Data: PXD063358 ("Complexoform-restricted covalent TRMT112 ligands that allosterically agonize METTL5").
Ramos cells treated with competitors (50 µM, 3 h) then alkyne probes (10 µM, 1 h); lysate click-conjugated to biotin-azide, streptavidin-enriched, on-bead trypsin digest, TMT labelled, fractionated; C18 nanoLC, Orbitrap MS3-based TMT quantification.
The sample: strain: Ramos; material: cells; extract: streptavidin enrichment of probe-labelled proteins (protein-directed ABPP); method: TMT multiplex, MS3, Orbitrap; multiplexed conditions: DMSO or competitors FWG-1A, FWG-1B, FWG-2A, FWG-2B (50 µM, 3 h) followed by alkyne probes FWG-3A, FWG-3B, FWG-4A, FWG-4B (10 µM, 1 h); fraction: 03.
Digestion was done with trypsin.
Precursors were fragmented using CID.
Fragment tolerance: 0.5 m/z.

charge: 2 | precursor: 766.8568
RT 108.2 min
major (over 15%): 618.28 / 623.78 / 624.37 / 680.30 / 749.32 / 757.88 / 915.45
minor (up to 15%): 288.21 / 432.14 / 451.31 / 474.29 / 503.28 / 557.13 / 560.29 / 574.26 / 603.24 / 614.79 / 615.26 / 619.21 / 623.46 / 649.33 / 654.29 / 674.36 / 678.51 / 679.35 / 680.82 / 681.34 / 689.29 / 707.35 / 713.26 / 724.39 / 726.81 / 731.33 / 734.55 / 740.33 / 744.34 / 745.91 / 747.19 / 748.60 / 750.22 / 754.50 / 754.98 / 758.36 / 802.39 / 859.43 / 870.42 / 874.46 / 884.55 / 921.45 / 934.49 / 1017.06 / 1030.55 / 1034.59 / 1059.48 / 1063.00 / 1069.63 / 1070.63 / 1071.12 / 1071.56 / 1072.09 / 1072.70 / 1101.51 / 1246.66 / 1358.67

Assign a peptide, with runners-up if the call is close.
[Acetyl]-MLPDC[Carbamidomethyl]LSAEGELR
Estimated confidence: near certain
Next best: nothing close

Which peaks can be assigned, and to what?
288.21 = y2 | 474.29 = y4 | 603.24 = y5 | 623.78 = y11 2+ | 674.36 = y6 | 680.30 = y12 2+ | 757.88 = parent-H2O 2+ | 859.43 = b7 | 874.46 = y8 | 1034.59 = y9 | 1059.48 = b9 | 1246.66 = y11 | 1358.67 = b12

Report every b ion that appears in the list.
b7, b9 and b12.